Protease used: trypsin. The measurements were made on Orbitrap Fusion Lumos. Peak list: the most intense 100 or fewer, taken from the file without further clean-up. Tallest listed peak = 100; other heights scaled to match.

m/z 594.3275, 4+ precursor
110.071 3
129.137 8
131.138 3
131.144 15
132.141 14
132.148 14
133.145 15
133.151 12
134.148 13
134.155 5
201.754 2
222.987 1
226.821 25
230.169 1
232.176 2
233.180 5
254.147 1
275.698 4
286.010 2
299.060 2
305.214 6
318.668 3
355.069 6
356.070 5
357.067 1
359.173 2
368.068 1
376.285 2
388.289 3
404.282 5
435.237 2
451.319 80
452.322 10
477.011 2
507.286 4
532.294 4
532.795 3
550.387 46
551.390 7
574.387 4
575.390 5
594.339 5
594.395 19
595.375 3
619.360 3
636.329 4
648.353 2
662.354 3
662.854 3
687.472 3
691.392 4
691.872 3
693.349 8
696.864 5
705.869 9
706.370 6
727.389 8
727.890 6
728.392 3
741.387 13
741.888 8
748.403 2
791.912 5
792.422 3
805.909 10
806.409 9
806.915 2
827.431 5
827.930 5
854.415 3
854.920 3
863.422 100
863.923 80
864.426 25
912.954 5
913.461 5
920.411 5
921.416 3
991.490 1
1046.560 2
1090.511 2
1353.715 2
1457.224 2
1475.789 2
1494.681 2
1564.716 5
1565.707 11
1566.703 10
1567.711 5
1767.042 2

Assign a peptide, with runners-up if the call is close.
[TMTpro]-W[Oxidation]EGITRPYSAEDVVK[TMTpro]
Probability correct: 90%
Other contenders: nothing close

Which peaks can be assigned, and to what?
{"129.137": "tag reporter", "131.138": "tag reporter", "131.144": "tag reporter", "132.141": "tag reporter", "132.148": "tag reporter", "133.145": "tag reporter", "133.151": "tag reporter", "134.148": "tag reporter", "134.155": "tag reporter", "275.698": "y2^2+", "305.214": "cleaved tag", "451.319": "y1", "452.322": "y1 13C", "507.286": "b1", "532.294": "b6^2+", "532.795": "b6^2+ 13C", "550.387": "y2", "551.390": "y2 13C", "636.329": "b2", "662.354": "b8^2+", "662.854": "b8^2+ 13C", "693.349": "b3", "696.864": "b9-H2O^2+", "705.869": "b9^2+", "706.370": "b9^2+ 13C", "741.387": "b10^2+", "741.888": "b10^2+ 13C", "805.909": "b11^2+", "806.409": "b11^2+ 13C", "806.915": "b11^2+ 13C2", "854.415": "b12-H2O^2+", "854.920": "b12-H2O^2+ 13C", "863.422": "b12^2+", "863.923": "b12^2+ 13C", "864.426": "b12^2+ 13C2", "912.954": "b13^2+", "913.461": "b13^2+ 13C", "1046.560": "b6-NH3"}

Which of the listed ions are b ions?
b1, b2, b3, b6, b8, b9, b10, b11, b12 and b13.

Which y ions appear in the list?
y1 and y2.